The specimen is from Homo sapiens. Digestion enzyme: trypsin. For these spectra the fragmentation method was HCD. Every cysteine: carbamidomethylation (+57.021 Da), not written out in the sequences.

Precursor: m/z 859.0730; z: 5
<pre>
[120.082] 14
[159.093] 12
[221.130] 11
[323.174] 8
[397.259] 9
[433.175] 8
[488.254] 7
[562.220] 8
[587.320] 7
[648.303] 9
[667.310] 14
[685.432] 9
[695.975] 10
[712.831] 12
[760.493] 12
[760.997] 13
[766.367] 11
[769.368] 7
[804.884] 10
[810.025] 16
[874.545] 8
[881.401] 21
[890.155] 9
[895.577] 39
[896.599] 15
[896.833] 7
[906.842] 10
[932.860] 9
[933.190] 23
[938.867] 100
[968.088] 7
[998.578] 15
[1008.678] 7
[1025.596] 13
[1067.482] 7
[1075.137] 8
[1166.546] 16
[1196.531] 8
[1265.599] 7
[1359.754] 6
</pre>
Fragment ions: 397.259 y3, 895.577 y8, 1008.678 y9, 695.975 y13^2, 760.493 y14^2, 810.025 y15^2, 874.545 y16^2, 938.867 y25^3, 1166.546 b11, 1265.599 b12, 488.254 b5-H2O, 587.320 b6-H2O, 323.174 internal PPQ, 433.175 internal GPYD, 667.310 internal PPQSQE, 120.082 imm. F, 159.093 imm. W, 760.997 y14^2 M+1
Likeliest peptide: FASSIVGPYDEVVLPPQSQEVDWEVELAVVIGKKGKHIK
Confidence in the match: fairly high
Could also be: none found
Modified residues: none
Molecular formula: C198H312N48O58
Theoretical neutral mass: 4290.2940 Da
Precursor error: +8.1 ppm
Intensity explained: 57%
Bond coverage: 10 of 38
Precursor neutral mass: 4290.329 Da